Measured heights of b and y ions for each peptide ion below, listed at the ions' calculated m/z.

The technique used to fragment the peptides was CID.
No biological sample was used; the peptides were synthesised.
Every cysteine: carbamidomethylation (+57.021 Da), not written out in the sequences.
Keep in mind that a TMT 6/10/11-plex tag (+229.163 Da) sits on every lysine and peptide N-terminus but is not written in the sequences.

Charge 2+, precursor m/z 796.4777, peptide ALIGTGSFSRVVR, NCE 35
742.466 100 [b6+]; 1417.836 73 [b12+]; 709.422 65 [b12++]; 414.291 40 [b2+];
527.375 40 [b3+]; 301.207 33 [b1+]; 1065.580 27 [y10+]; 584.397 23 [b4+];
646.378 23 [y12++]; 763.457 17 [y6+]; 1178.664 15 [y11+]; 1291.748 15 [y12+];
610.353 12 [b10++]; 659.888 12 [b11++]; 685.445 12 [b5+]; 907.511 12 [y8+];
976.567 10 [b8+]; 829.498 8 [b7+]; 1219.700 8 [b10+]; 373.256 6 [y3+];
1063.599 6 [b9+]; 274.187 4 [y2+]; 529.357 4 [y4+]; 589.836 4 [y11++];
616.389 4 [y5+]; 850.489 4 [y7+]; 1008.559 4 [y9+]; 1318.768 4 [b11+]

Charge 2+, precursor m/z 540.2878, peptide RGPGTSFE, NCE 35
393.227 100 [b6++]; 466.761 91 [b7++]; 295.129 43 [y2+]; 386.271 39 [b1+];
443.293 36 [b2+]; 637.283 36 [y6+]; 694.304 21 [y7+]; 785.447 17 [b6+];
349.711 13 [b5++]; 483.209 13 [y4+]; 932.515 12 [b7+]; 299.187 10 [b4++];
382.161 8 [y3+]; 597.367 5 [b4+]; 698.415 5 [b5+]

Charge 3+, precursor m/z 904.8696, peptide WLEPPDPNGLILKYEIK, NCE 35
873.550 100 [y11++]; 1028.116 47 [y14++]; 658.376 42 [b3+]; 967.509 42 [b6+];
376.276 12 [y1+]; 529.334 8 [b2+]; 781.466 8 [y4+]; 1112.625 7 [b15++];
1149.180 7 [y16++]; 416.250 6 [b1+]; 618.402 6 [y3+]; 966.572 6 [b13++];
489.360 5 [y2+]; 852.482 5 [b5+]; 1048.103 5 [b14++]; 1251.808 5 [y6+];
931.064 4 [y12++]; 979.590 4 [y13++]; 1092.638 4 [y15++]; 1138.724 4 [y5+];
1169.167 4 [b16++]; 626.407 3 [y6++]; 682.950 3 [y7++]; 755.429 3 [b4+];
768.002 3 [y9++]; 569.865 2 [y5++]; 739.492 2 [y8++]; 1178.604 2 [b8+];
1364.892 2 [y7+]; 825.024 1 [y10++]; 1461.794 1 [b11+]

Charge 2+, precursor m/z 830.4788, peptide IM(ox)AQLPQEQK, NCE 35
858.488 100 [y5+]; 802.469 43 [b5+]; 504.334 29 [y2+]; 689.385 29 [b4+];
971.572 29 [y6+]; 343.254 14 [b1+]; 376.276 14 [y1+]

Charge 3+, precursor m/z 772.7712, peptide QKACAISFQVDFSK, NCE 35
746.921 100 [b9++]; 853.969 89 [b11++]; 725.403 76 [y4+]; 610.376 64 [y3+];
796.455 61 [b10++]; 609.357 58 [b7++]; 824.472 45 [y5+]; 565.841 43 [b6++];
509.299 34 [b5++]; 463.308 31 [y2+]; 1186.631 22 [y8+]; 682.892 21 [b8++];
952.530 17 [y6+]; 376.276 16 [y1+]; 927.503 15 [b12++]; 473.781 14 [b4++];
971.019 14 [b13++]; 1099.599 11 [y7+]; 1130.676 11 [b6+]; 358.229 7 [b1+];
715.487 7 [b2+]; 1217.708 6 [b7+]; 1017.592 4 [b5+]; 1364.776 4 [b8+];
393.766 3 [b3++]; 980.042 3 [y13++]; 550.303 2 [y7++]; 650.361 2 [y9++];
685.880 2 [y10++]; 786.524 2 [b3+]; 801.413 2 [y12++]; 1370.752 2 [y10+];
363.205 1 [y4++]; 593.819 1 [y8++]; 946.554 1 [b4+]; 1299.715 1 [y9+]

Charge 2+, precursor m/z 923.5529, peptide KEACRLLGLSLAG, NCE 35
850.518 100 [b11++]; 886.037 99 [b12++]; 793.976 72 [b10++]; 750.460 71 [b9++];
693.918 40 [b8++]; 1130.635 32 [y11+]; 665.407 28 [b7++]; 716.471 26 [b2+];
587.428 22 [b1+]; 1259.678 19 [y12+]; 899.567 11 [y9+]; 608.865 10 [b6++];
787.508 10 [b3+]; 1059.598 7 [y10+]; 1329.808 7 [b7+]; 743.466 6 [y8+];
1103.640 6 [b5+]; 530.303 4 [y10++]; 1216.724 4 [b6+]; 1499.913 4 [b9+];
630.382 3 [y7+]; 947.538 3 [b4+]; 1386.829 3 [b8+]; 1586.945 2 [b10+];
460.277 1 [y5+]; 517.298 1 [y6+]

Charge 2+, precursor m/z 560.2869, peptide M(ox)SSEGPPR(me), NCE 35
440.262 100 [y4+]; 551.270 82 [b3+]; 680.312 60 [b4+]; 737.334 14 [b5+];
743.368 13 [y7+]; 377.206 9 [b1+]; 464.238 9 [b2+]; 383.240 8 [y3+];
834.386 8 [b6+]; 286.187 7 [y2+]; 656.336 6 [y6+]; 189.135 5 [y1+];
931.439 4 [b7+]; 285.156 3 [y5++]; 569.304 3 [y5+]; 372.188 1 [y7++]